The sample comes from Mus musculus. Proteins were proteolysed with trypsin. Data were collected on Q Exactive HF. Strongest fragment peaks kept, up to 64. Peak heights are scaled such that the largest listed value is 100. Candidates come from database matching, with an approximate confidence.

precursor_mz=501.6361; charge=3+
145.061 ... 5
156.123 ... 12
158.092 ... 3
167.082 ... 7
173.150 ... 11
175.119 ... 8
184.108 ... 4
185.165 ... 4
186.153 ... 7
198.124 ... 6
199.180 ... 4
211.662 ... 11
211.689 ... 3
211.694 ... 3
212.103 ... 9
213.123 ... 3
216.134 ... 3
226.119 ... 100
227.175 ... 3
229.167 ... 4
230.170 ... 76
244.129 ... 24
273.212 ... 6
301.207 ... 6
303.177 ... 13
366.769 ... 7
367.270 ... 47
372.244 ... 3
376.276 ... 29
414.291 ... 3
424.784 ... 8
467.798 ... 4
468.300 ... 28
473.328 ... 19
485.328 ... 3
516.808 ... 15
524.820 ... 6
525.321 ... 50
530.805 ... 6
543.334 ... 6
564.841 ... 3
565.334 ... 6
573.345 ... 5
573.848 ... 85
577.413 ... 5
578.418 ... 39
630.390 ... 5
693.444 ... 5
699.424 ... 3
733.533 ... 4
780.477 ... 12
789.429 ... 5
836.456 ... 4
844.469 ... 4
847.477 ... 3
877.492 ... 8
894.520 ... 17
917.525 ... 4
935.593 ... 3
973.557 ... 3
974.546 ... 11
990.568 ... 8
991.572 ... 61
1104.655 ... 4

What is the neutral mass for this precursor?
First m/z − 1.00728, then × 3: 1501.886 Da.

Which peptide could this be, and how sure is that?
#1 GSVLPNSDK(+229.16)K(+229.16), very high

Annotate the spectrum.
m/z 145.061: b2
m/z 184.108: int(PN-CO)
m/z 212.103: int(PN)
m/z 216.134: a3
m/z 226.119: b3-H2O
m/z 230.170: tag ion
m/z 244.129: b3
m/z 367.270: y2^2+
m/z 376.276: y1
m/z 424.784: y3^2+
m/z 468.300: y4^2+
m/z 516.808: y5-NH3^2+
m/z 525.321: y5^2+
m/z 564.841: y6-H2O^2+
m/z 565.334: y6-NH3^2+
m/z 573.848: y6^2+
m/z 630.390: y7^2+
m/z 733.533: y2
m/z 935.593: y4

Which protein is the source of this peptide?
Sterol carrier protein 2 (Scp2, P32020), residues 483 to 492.

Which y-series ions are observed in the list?
y1, y2, y3, y4, y5, y6 and y7.

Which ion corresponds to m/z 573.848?
m/z 573.848: y6^2+, the last 6 residues (PNSDKK), charge 2+.